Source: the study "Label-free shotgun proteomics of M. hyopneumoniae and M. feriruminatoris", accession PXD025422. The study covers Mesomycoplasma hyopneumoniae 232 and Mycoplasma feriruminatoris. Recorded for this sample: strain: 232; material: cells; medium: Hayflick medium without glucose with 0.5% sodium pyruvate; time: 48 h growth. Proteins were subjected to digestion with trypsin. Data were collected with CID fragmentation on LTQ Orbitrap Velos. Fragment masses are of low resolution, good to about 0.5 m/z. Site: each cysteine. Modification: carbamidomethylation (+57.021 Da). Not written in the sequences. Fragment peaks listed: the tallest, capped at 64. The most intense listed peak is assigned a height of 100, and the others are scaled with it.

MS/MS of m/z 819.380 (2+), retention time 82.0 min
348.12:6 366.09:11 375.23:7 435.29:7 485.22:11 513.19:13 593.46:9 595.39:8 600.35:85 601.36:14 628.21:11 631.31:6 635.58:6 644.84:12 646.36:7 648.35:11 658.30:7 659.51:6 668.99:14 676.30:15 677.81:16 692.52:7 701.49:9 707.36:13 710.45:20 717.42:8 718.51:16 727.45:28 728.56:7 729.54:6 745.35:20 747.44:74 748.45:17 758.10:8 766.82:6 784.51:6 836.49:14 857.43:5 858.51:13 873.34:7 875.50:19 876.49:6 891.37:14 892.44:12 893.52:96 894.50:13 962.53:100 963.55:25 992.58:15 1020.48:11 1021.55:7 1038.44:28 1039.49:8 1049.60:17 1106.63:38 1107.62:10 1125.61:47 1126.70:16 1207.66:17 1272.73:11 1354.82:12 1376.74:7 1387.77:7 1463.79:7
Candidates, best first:
#1 YSDFYSQFPQLDK [99%]
PTMs: none
Molecular formula: C77H104N16O24
Theoretical neutral mass: 1636.7409 Da
Bond coverage: 9 of 12
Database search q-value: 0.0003
Protein's organism: Mesomycoplasma hyopneumoniae
Measured neutral mass: 1636.745 Da
Marked peaks: 348.12 b3-H2O, 366.09 b3, 375.23 y3, 485.22 a4, 513.19 b4, 600.35 y5, 601.36 y5 isotope, 648.35 a5, 658.30 b5-H2O, 676.30 b5, 745.35 b6-H2O, 747.44 y6, 748.45 y6 isotope, 857.43 y7-H2O, 858.51 y7-NH3, 873.34 b7-H2O, 875.50 y7, 876.49 y7 isotope, 891.37 b7, 962.53 y8, 963.55 y8 isotope, 1020.48 b8-H2O, 1038.44 b8, 1039.49 b8 isotope, 1125.61 y9, 1126.70 y9 isotope, 1272.73 y10, 1376.74 b11, 1387.77 y11